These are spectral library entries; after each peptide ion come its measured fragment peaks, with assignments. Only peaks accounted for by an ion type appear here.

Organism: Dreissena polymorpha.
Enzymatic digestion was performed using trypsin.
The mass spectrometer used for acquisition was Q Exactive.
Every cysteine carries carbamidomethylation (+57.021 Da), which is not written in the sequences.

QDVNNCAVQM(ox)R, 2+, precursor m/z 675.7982
[
101.071/271 [a1]
175.118/458 [y1]
214.118/170 [int. VN]
216.097/246 [a2]
226.082/572 [b2-H2O]
227.065/331 [b2-NH3]
244.093/889 [b2]
258.156/210 [y2-CH4SO]
322.154/241 [y2]
325.150/222 [b3-H2O]
326.132/197 [b3-NH3]
343.162/336 [b3]
386.214/692 [y3-CH4SO]
439.193/170 [b4-H2O]
450.213/679 [y3]
485.283/389 [y4-CH4SO]
549.279/479 [y4]
554.219/221 [b5-NH3]
556.318/586 [y5-CH4SO]
620.316/478 [y5]
666.796/187 [prec-H2O 2+]
714.256/152 [b6-NH3]
716.351/664 [y6-CH4SO]
780.350/344 [y6]
830.393/624 [y7-CH4SO]
894.386/272 [y7]
944.437/999 [y8-CH4SO]
1008.433/367 [y8]
1043.507/356 [y9-CH4SO]
1158.527/152 [y10-CH4SO]
]
Estimated confidence: 99%

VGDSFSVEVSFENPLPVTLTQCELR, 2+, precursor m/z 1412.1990
[
288.202/72 [y2]
575.247/64 [b6-H2O]
577.274/79 [y4]
593.256/42 [b6]
674.312/52 [b7-H2O]
705.330/56 [y5]
803.362/104 [b8-H2O]
806.382/185 [y6]
821.368/109 [b8]
902.425/61 [b9-H2O]
919.469/91 [y7]
1020.512/237 [y8]
1119.572/46 [y9]
1216.635/999 [y10]
1329.722/72 [y11]
1426.771/799 [y12]
1540.819/396 [y13]
1669.853/185 [y14]
1816.935/162 [y15]
1903.971/437 [y16]
2003.034/129 [y17]
2132.082/130 [y18]
]
Estimated confidence: 99%

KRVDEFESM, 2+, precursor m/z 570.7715
[
84.045/141 [E-H2O immonium]
84.081/184 [K-NH3 immonium]
102.055/317 [E immonium]
104.053/258 [M immonium]
120.081/629 [F immonium]
150.058/999 [y1]
199.071/91 [int. ES-H2O]
217.082/91 [int. ES]
219.080/111 [y2-H2O]
237.090/779 [y2]
249.123/95 [int. EF-CO]
268.177/45 [b2-NH3]
277.118/99 [int. EF]
388.208/109 [b6 2+]
452.730/83 [b7 2+]
499.297/274 [b4]
610.329/79 [b5-H2O]
611.315/47 [b5-NH3]
628.341/296 [b5]
747.413/189 [a6]
775.410/304 [b6]
876.458/298 [a7]
904.449/592 [b7]
973.477/134 [b8-H2O]
991.475/93 [b8]
]
Estimated confidence: 99%

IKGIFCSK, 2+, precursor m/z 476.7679
[
84.081/363 [K-NH3 immonium]
86.097/373 [L/I immonium]
120.081/126 [F immonium]
129.102/999 [y1-H2O]
130.086/76 [y1-NH3]
147.113/110 [y1]
234.145/50 [y2]
242.185/32 [b2]
318.181/30 [int. GIF]
394.175/72 [y3]
411.711/55 [y7-NH3 2+]
420.226/107 [y7 2+]
541.243/103 [y4]
654.333/19 [y5]
711.348/305 [y6]
839.442/39 [y7]
]
Estimated confidence: 99%

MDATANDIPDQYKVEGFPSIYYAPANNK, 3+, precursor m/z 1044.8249
[
247.075/221 [b2]
318.111/192 [b3]
341.145/275 [int. PDQ]
358.170/72 [y3-NH3]
375.199/90 [y3]
401.146/138 [b4-H2O]
402.161/103 [int. TAND]
419.159/90 [b4]
504.210/115 [int. PDQY]
526.263/172 [y5-NH3]
543.289/999 [y5]
614.326/319 [y6]
632.307/124 [int. PDQYK]
702.239/45 [b7-NH3]
719.268/94 [b7]
731.372/79 [int. PDQYKV]
777.396/200 [y7]
940.452/213 [y8]
1036.527/126 [y9-NH3]
1053.532/77 [y9]
1140.567/94 [y10]
1151.058/96 [y20 2+]
1237.617/424 [y11]
1441.714/93 [y13]
1570.763/90 [y14]
1571.769/96 [y14 isotope]
1669.804/85 [y15]
]
Estimated confidence: 99%